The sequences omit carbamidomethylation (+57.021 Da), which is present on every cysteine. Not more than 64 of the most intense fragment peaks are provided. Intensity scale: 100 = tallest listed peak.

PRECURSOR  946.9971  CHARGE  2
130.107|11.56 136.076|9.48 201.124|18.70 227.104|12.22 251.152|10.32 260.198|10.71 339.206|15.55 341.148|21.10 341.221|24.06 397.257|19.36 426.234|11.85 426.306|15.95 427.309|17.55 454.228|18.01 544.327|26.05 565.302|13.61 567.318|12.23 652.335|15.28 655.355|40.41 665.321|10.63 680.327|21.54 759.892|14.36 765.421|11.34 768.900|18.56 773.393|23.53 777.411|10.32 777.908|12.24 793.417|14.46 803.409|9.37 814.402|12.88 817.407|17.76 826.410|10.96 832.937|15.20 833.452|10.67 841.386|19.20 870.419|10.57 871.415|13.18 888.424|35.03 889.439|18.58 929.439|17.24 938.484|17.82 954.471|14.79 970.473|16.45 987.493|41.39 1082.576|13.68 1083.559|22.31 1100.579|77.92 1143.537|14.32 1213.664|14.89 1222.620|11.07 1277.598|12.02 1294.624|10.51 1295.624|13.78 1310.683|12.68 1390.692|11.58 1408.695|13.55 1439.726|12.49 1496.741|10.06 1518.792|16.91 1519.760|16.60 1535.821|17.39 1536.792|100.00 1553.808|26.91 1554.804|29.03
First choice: not identified
Precursor neutral mass: 1891.980 Da

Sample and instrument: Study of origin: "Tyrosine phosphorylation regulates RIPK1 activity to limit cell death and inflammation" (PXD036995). Origin (species): Homo sapiens. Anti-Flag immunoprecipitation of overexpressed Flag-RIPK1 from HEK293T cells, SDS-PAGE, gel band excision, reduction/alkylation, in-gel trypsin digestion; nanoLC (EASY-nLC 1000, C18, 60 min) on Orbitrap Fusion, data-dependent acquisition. Sample conditions: strain: HEK293T; material: cells; genotype: overexpression of Flag-tagged human RIPK1; treatment: anti-Flag pull-down of Flag-RIPK1; extract: anti-Flag immunoprecipitate, in-gel tryptic digest. enzyme=trypsin. The instrument in this experiment was Orbitrap Fusion; ions were fragmented by HCD.